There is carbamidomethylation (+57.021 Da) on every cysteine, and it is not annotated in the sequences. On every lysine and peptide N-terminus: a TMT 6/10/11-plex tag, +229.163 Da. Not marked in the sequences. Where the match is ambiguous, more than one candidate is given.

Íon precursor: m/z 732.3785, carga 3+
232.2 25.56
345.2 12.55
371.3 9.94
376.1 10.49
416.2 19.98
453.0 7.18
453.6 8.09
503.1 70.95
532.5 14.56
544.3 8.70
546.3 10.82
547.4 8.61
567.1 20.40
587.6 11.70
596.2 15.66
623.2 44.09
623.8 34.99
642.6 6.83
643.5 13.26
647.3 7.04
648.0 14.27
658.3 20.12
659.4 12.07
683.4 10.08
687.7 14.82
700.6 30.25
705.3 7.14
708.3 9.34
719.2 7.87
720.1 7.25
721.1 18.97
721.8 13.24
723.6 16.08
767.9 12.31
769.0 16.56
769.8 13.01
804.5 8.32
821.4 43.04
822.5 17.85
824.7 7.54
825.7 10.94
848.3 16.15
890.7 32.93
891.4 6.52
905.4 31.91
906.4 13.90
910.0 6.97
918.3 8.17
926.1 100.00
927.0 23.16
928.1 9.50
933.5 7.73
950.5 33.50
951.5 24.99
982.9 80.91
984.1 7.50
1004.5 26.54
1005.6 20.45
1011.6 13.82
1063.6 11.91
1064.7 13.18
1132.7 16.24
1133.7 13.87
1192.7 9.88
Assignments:
* 232.2 = y2
* 345.2 = y3
* 416.2 = y4
* 544.3 = y5
* 658.3 = y6
* 821.4 = y7
* 950.5 = y8
* 1063.6 = y9
* 532.5 = y9++
* 596.2 = y10++
* 848.3 = b5
* 905.4 = b6
* 1004.5 = b7
* 1132.7 = b8
* 567.1 = b8++
* 623.2 = b9++
* 687.7 = b10++
* 890.7 = b13++
* 926.1 = b14++
* 982.9 = b15++
* 933.5 = y8-NH3
* 822.5 = y7 isotope
* 906.4 = b6 isotope
* 951.5 = y8 isotope
* 1005.6 = b7 isotope
* 1133.7 = b8 isotope
Suggested sequence: MMQDLGVQIQ(deam)YNQALGR
ID confidence: about even, 45%
Other possibilities: MMQDLGVQIQYN(deam)QALGR, less likely, 25%; MMQDLGVQIQYNQ(deam)ALGR, less likely, 25%
Source protein: dihydropyrimidine dehydrogenase (NADP(+)) (PAPYR_2780, A0ABQ8UP25); Location: 242-258; Protein's organism: Paratrimastix pyriformis; Precursor neutral mass: 2194.114 Da

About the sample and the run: The sample is from Paratrimastix pyriformis. Protease: trypsin. Fragment spectra were generated by CID and measured on Orbitrap Fusion. Fragment tolerance: 0.5 m/z.